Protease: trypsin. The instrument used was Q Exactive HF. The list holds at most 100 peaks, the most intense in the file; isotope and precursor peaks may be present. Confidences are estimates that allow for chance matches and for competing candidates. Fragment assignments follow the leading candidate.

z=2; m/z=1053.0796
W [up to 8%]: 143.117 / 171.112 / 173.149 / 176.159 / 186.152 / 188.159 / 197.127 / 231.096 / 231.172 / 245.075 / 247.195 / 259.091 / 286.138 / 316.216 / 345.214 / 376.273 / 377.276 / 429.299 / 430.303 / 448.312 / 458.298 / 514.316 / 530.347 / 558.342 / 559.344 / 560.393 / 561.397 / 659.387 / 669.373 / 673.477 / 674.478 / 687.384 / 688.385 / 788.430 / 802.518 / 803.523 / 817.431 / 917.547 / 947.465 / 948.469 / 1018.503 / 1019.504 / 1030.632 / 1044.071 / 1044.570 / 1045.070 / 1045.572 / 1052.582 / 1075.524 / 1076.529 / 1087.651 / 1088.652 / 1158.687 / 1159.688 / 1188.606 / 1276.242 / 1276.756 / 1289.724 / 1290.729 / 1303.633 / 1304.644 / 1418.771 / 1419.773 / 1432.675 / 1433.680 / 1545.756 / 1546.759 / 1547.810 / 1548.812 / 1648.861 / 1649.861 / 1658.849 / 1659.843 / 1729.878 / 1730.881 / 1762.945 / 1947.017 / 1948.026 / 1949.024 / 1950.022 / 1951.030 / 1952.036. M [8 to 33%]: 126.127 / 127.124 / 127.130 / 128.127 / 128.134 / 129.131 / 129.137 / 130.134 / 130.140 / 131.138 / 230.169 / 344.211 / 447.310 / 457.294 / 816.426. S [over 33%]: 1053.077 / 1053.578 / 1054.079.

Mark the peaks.
m/z 1053.58: precursor²⁺ 13C
m/z 1053.08: precursor²⁺
m/z 1054.08: precursor²⁺ 13C2
m/z 230.17: intact tag
m/z 344.21: b1
m/z 130.14: reporter
m/z 127.13: reporter
m/z 131.14: reporter
m/z 126.13: reporter
m/z 130.13: reporter
m/z 129.13: reporter
m/z 129.14: reporter
m/z 128.13: reporter
m/z 127.12: reporter
m/z 128.13: reporter
m/z 816.43: b5
m/z 447.31: y2
m/z 457.29: b2
m/z 376.27: y1
m/z 687.38: b4
m/z 1044.57: precursor-NH3²⁺
m/z 316.22: a1
m/z 560.39: y3
m/z 947.47: b6
m/z 558.34: b3
m/z 429.30: a2
m/z 1045.07: precursor-NH3²⁺ 13C
m/z 1018.50: b7
m/z 1087.65: y8
m/z 802.52: y5
m/z 1303.63: b10
m/z 1044.07: precursor-H2O²⁺
m/z 1432.68: b11
m/z 817.43: b5 13C
m/z 673.48: y4
m/z 245.08: internal-DE
m/z 1158.69: y9
m/z 1159.69: y9 13C
m/z 1433.68: b11 13C
m/z 917.55: y6
m/z 1289.72: y10
m/z 1019.50: b7 13C
m/z 1075.52: b8
m/z 1545.76: b12
m/z 788.43: a5
m/z 1088.65: y8 13C
m/z 1188.61: b9
m/z 1658.85: b13
m/z 1546.76: b12 13C
m/z 1659.84: b13 13C
m/z 1648.86: y13
m/z 345.21: b1 13C
m/z 1649.86: y13 13C
m/z 688.39: b4 13C
m/z 659.39: a4
m/z 948.47: b6 13C
m/z 1304.64: b10 13C
m/z 1290.73: y10 13C
m/z 1418.77: y11
m/z 1547.81: y12
m/z 803.52: y5 13C
m/z 1730.88: b14 13C
m/z 448.31: y2 13C
m/z 458.30: b2 13C
m/z 1045.57: precursor-NH3²⁺ 13C2
m/z 1076.53: b8 13C
m/z 559.34: b3 13C
m/z 561.40: y3 13C
m/z 231.10: internal-TE
m/z 1548.81: y12 13C
m/z 669.37: b4-H2O
m/z 231.17: intact tag 13C
m/z 143.12: internal-GL-CO
m/z 377.28: y1 13C
m/z 286.14: internal-GLD
m/z 1030.63: y7
m/z 530.35: a3
m/z 171.11: internal-GL
m/z 1729.88: b14
m/z 430.30: a2 13C
m/z 1419.77: y11 13C
m/z 674.48: y4 13C
m/z 259.09: internal-EE

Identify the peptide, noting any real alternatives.
[+229.1629]-NLTEEMAGLDEIIAK[+229.1629]
Conf.: almost certain
Lower-ranked matches: none

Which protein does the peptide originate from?
Myosin-6 (Myh6, Q02566, Mus musculus), residues 979 to 993 (not unique: other genes encoding it, 2).

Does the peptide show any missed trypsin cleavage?
Missed cleavages: none.

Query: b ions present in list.
b1, b2, b3, b4, b5, b6, b7, b8, b9, b10, b11, b12, b13 and b14.